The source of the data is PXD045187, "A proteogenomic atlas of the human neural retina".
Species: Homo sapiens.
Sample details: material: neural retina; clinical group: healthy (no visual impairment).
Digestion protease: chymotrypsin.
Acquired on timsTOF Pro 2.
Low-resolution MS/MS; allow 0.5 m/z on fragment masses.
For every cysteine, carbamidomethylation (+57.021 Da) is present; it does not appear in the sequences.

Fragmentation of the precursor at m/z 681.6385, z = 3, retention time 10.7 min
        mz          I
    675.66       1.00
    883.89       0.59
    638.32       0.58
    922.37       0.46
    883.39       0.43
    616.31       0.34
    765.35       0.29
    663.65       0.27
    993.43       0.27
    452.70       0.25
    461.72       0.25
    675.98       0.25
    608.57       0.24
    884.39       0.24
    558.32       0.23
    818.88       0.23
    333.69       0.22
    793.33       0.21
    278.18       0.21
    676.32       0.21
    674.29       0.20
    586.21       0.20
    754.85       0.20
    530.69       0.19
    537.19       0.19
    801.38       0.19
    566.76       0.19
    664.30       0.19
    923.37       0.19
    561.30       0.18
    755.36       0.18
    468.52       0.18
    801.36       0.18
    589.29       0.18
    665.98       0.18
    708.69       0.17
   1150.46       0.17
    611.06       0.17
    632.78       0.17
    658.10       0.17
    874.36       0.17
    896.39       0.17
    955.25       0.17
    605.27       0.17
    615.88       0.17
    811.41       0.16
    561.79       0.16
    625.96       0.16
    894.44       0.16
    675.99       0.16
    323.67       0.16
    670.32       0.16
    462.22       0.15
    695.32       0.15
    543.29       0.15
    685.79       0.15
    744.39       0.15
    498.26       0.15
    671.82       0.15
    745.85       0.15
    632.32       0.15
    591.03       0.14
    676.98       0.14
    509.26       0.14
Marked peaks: 278.18 y(2); 461.72 b(9)^2+; 561.30 y(9)^2+; 605.27 b(6); 625.96 y(10)^2+; 674.29 b(7)-H2O; 675.66 parent-H2O^3+; 676.32 y(11)^2+; 754.85 b(14)^2+; 765.35 y(6); 793.33 b(8); 818.88 b(15)^2+; 883.89 b(16)^2+; 922.37 b(9); 923.37 b(9) isotope; 993.43 y(17)^2+; 1150.46 b(11)
Likeliest peptide: GSRGSCSTEVEKETQEKM
Assignment confidence: very strong, 99%
PTMs: only the fixed ones; Elemental formula: C79H135N25O34S2; Theoretical neutral mass: 2041.9045 Da; Error: -5.3 ppm; Cleavages seen: 10 of 17; Protein: V-type proton ATPase subunit G 1 (ATP6V1G1, O75348); Protein positions: 64-81; Taxon: Homo sapiens; Specificity: one end was not made by the enzyme; Residues whose order the peaks leave open: S2-C6, V10-E11, E13-T14, K17-M18